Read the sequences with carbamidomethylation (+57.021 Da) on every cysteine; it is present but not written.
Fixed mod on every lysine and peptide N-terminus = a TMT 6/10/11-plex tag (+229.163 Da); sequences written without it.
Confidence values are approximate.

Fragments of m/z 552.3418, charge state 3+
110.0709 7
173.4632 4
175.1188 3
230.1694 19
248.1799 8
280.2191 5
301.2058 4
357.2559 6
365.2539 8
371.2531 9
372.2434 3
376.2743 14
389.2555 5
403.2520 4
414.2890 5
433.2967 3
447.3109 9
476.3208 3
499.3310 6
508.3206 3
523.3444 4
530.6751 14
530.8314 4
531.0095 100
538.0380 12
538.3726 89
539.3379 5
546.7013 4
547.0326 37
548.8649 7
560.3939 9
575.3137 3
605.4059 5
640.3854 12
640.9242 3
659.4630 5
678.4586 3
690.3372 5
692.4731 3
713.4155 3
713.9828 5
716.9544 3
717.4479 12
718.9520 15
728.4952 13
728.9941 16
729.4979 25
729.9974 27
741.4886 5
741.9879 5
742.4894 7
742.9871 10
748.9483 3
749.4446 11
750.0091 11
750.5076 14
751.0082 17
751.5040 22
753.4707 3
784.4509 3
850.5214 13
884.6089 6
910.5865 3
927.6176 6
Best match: KM[+15.9949]APITYK, 0.90
Modified residues: oxidation on M2; Chemical formula: C68[13C]12H134N13[15N]3O18S; Monoisotopic mass: 1654.0096 Da; Explained intensity: 24%; Bond coverage: 5 of 7; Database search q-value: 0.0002; Protein match: GTPase rac-like protein (CTHT_0013050, G0S1B9); Location: 137-144; Precursor neutral mass: 1654.004 Da; Order not shown by the fragments: K1-A3
Fragment assignments: 376.2743 -> y1; 539.3379 -> y2; 640.3854 -> y3; 753.4707 -> y4; 850.5214 -> y5; 403.2520 -> b3^2; 508.3206 -> b5^2; 531.0095 -> prec-CH4SO^3; 230.1694 -> cleaved tag

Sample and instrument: Sampled organism(s): Thermochaetoides thermophila. Sample conditions: strain: CGMCC 3.17990; material: mycelium; medium: CCM medium; time: 3 days growth; temperature: 30, 50 and 55 °C mixed in one TMT set; fraction: 10. Enzymatic digestion was performed using trypsin. Spectra from Q Exactive Plus, fragmentation method HCD.